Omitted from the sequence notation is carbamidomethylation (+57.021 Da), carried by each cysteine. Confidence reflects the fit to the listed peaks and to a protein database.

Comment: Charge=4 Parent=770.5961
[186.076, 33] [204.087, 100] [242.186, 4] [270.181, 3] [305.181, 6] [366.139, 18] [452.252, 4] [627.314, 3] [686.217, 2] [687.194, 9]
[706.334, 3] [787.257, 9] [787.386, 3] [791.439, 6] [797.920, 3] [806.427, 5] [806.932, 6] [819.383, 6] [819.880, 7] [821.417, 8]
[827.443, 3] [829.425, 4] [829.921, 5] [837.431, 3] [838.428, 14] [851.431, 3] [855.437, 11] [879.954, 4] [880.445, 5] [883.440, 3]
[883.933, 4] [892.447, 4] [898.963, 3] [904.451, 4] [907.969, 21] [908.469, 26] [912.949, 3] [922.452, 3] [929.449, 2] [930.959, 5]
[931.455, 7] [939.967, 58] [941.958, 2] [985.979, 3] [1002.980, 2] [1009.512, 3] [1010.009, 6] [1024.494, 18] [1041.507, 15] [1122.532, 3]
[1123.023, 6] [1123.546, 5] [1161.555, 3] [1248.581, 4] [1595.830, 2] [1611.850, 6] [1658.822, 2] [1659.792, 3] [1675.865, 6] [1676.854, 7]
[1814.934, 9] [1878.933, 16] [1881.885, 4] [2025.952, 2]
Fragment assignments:
y(3) +SAK	305.181
y(4) +F	452.252
y(8)	821.417
b(2) +IK	242.186
b(7)	855.437
b(10) +PNG	1123.546
b(7)-CH4SO	791.439
b(7)-H2O	837.431
a(7)	827.443
HexNAc-H2O	186.076
HexNAc	204.087
HexHexNAc	366.139
Y1 2+	939.967
Y2 2+	1041.507
Y3 2+	1122.532
Y0	1675.865
Y1	1878.933
Leading candidate: IKIM[Oxidation]ESHPN[Glycan:HexNAc3Hex4Fuc1]GTFSAK
Posterior probability: 90%
Modifications: oxidation on M4 and an N-glycan of composition HexNAc3Hex4Fuc1 on N9; Monoisotopic mass: 3078.3473 Da; Precursor error: +2.6 ppm; Explained intensity: 53%; Neutral mass: 3078.355 Da; Order not shown by the fragments: I1-K2, I3-H7, P8-G10, S13-K15

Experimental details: Enzyme: trypsin. Which instrument and fragmentation? Q Exactive and HCD.